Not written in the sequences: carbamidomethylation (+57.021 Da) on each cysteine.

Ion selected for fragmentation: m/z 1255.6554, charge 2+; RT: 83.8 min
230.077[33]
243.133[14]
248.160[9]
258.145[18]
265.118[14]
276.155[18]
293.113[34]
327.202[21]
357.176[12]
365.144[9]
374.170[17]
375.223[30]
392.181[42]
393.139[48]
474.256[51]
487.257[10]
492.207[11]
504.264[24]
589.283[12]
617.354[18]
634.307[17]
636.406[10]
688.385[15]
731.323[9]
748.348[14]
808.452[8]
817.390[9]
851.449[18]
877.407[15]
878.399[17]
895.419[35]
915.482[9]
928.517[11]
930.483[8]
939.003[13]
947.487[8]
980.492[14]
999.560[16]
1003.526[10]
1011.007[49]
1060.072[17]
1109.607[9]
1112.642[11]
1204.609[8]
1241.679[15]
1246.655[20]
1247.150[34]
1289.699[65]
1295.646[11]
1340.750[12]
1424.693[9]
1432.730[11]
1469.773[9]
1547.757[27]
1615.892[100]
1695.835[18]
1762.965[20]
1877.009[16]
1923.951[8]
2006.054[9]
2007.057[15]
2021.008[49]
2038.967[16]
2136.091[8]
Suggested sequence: EYVLENFPTKPLVEYALEVEK (prob. 0.99)
Mods: none
Formula: C118H180N24O36
Intensity explained: 63%
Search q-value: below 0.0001
Protein match: ATP-citrate synthase (100119651, A0A7M7H182)
Position in protein: 979-999
Neutral mass: 2509.296 Da
Identified fragments:
230.077[33] = ?
243.133[14] = int LE
248.160[9] = ?
258.145[18] = y2-18
265.118[14] = a2
276.155[18] = y2
293.113[34] = b2
327.202[21] = int PTK
357.176[12] = int LEN
365.144[9] = ?
374.170[17] = b3-18
375.223[30] = y3
392.181[42] = b3
393.139[48] = ?
474.256[51] = ?
487.257[10] = b4-18
492.207[11] = ?
504.264[24] = y4
589.283[12] = ?
617.354[18] = y5
634.307[17] = b5
636.406[10] = int PTKPLV
688.385[15] = y6
731.323[9] = b6-17
748.348[14] = b6
808.452[8] = y14^2
817.390[9] = ?
851.449[18] = y7
877.407[15] = b7-18
878.399[17] = b7-17
895.419[35] = b7
915.482[9] = ?
928.517[11] = ?
930.483[8] = y16-17^2
939.003[13] = y16^2
947.487[8] = b16^2
980.492[14] = y8
999.560[16] = ?
1003.526[10] = y17^2
1011.007[49] = ?
1060.072[17] = y18^2
1109.607[9] = y19^2
1112.642[11] = ?
1204.609[8] = ?
1241.679[15] = ?
1246.655[20] = precursor-18^2
1247.150[34] = precursor-17^2
1289.699[65] = y11
1295.646[11] = ?
1340.750[12] = ?
1424.693[9] = ?
1432.730[11] = ?
1469.773[9] = ?
1547.757[27] = ?
1615.892[100] = y14
1695.835[18] = ?
1762.965[20] = y15
1877.009[16] = y16
1923.951[8] = ?
2006.054[9] = y17
2007.057[15] = b17
2021.008[49] = ?
2038.967[16] = ?
2136.091[8] = b18

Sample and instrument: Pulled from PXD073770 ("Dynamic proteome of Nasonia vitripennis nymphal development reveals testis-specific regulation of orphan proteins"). The sample analysed here came from Nasonia vitripennis. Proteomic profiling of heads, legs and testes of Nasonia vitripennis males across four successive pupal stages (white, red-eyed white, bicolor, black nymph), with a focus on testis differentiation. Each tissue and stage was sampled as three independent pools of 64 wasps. Proteins were digested with trypsin. Data were collected on Q Exactive HF.